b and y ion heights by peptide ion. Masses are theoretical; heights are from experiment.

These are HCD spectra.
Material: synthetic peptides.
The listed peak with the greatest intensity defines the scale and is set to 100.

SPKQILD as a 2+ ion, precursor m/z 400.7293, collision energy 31
(134.045,30) (y(1))
(185.092,10) (b(2))
(247.129,18) (y(2))
(313.187,23) (b(3))
(441.246,88) (b(4))
(554.330,100) (b(5))

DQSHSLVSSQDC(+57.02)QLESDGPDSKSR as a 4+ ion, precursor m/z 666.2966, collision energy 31
(175.119,24) (y(1))
(239.143,8) (y(4)²⁺)
(244.093,29) (b(2))
(262.151,27) (y(2))
(278.112,2) (b(5)²⁺)
(331.125,16) (b(3))
(334.654,4) (b(6)²⁺)
(345.182,15) (y(6)²⁺)
(373.693,55) (y(7)²⁺)
(384.188,9) (b(7)²⁺)
(390.246,11) (y(3))
(427.704,12) (b(8)²⁺)
(431.207,9) (y(8)²⁺)
(468.184,15) (b(4))
(471.220,5) (b(9)²⁺)
(474.723,48) (y(9)²⁺)
(477.278,58) (y(4))
(539.244,59) (y(10)²⁺)
(555.216,36) (b(5))
(592.763,4) (b(11)²⁺)
(595.786,61) (y(11)²⁺)
(659.815,22) (y(12)²⁺)
(668.300,90) (b(6))
(689.358,27) (y(6))
(739.831,47) (y(13)²⁺)
(746.379,99) (y(7))
(767.368,100) (b(7))
(793.349,8) (b(14)²⁺)
(797.344,73) (y(14)²⁺)
(854.400,28) (b(8))
(861.406,40) (y(8))
(904.889,14) (y(16)²⁺)
(941.432,11) (b(9))
(948.438,76) (y(9))
(1077.481,49) (y(10))
(1184.518,12) (b(11))
(1190.565,18) (y(11))
(1318.623,4) (y(12))

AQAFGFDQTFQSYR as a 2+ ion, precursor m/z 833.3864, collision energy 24
(175.119,10) (y(1))
(200.103,87) (b(2))
(271.140,96) (b(3))
(338.182,11) (y(2))
(418.208,17) (b(4))
(425.214,34) (y(3))
(475.230,10) (b(5))
(553.273,23) (y(4))
(596.275,3) (y(9)²⁺)
(622.298,11) (b(6))
(624.786,5) (y(10)²⁺)
(698.320,31) (y(11)²⁺)
(700.341,27) (y(5))
(733.839,42) (y(12)²⁺)
(737.325,6) (b(7))
(797.868,4) (y(13)²⁺)
(801.389,29) (y(6))
(865.384,4) (b(8))
(929.448,28) (y(7))
(966.432,4) (b(9))
(1044.474,59) (y(8))
(1113.500,3) (b(10))
(1191.543,30) (y(9))
(1241.559,4) (b(11))
(1248.564,100) (y(10))
(1328.591,2) (b(12))
(1395.633,52) (y(11))
(1466.670,52) (y(12))

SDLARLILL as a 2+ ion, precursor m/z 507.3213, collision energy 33
(132.102,30) (y(1))
(203.066,14) (b(2))
(245.186,32) (y(2))
(272.148,3) (b(5)²⁺)
(316.150,4) (b(3))
(328.690,7) (b(6)²⁺)
(385.232,1) (b(7)²⁺)
(387.187,1) (b(4))
(543.289,23) (b(5))
(627.455,8) (y(5))
(656.373,63) (b(6))
(698.492,31) (y(6))
(769.457,100) (b(7))
(811.576,30) (y(7))
(882.541,41) (b(8))
(926.603,4) (y(8))

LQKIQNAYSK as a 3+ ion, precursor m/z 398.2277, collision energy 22
(147.113,5) (y(1))
(234.145,9) (y(2))
(242.150,14) (b(2))
(370.245,4) (b(3))
(397.208,16) (y(3))
(398.737,4) (b(7)²⁺)
(468.245,16) (y(4))
(476.267,100) (y(8)²⁺)
(540.296,77) (y(9)²⁺)
(582.288,14) (y(5))
(710.347,7) (y(6))
(823.431,11) (y(7))

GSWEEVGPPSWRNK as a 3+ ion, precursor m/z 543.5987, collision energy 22
(145.061,11) (b(2))
(331.140,5) (b(3))
(442.741,18) (y(7)²⁺)
(460.183,6) (b(4))
(471.251,46) (y(8)²⁺)
(520.785,35) (y(9)²⁺)
(585.307,64) (y(10)²⁺)
(589.225,5) (b(5))
(649.828,100) (y(11)²⁺)
(688.294,3) (b(6))
(742.868,67) (y(12)²⁺)
(745.315,1) (b(7))
(787.421,5) (y(6))
(884.474,1) (y(7))
(941.495,1) (y(8))

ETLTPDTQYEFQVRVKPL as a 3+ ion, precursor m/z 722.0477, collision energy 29
(132.102,1) (y(1))
(229.155,53) (y(2))
(231.098,17) (b(2))
(344.182,7) (b(3))
(357.250,5) (y(3))
(445.229,9) (b(4))
(558.332,2) (y(9)²⁺)
(612.419,9) (y(5))
(639.864,6) (y(10)²⁺)
(703.893,4) (y(11)²⁺)
(711.488,7) (y(6))
(754.417,14) (y(12)²⁺)
(811.930,8) (y(13)²⁺)
(839.546,6) (y(7))
(860.457,100) (y(14)²⁺)
(910.981,19) (y(15)²⁺)
(967.523,5) (y(16)²⁺)
(986.615,10) (y(8))
(1115.657,11) (y(9))
(1278.720,9) (y(10))
(1406.779,3) (y(11))

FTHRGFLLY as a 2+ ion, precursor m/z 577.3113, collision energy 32
(182.081,45) (y(1))
(249.123,5) (b(2))
(295.165,24) (y(2))
(300.156,2) (b(5)²⁺)
(373.690,38) (b(6)²⁺)
(386.182,1) (b(3))
(430.232,69) (b(7)²⁺)
(453.253,5) (y(7)²⁺)
(486.774,20) (b(8)²⁺)
(503.777,4) (y(8)²⁺)
(542.283,7) (b(4))
(599.305,7) (b(5))
(612.339,2) (y(5))
(746.373,50) (b(6))
(768.440,9) (y(6))
(859.457,100) (b(7))
(905.499,23) (y(7))
(972.541,27) (b(8))
(1006.547,7) (y(8))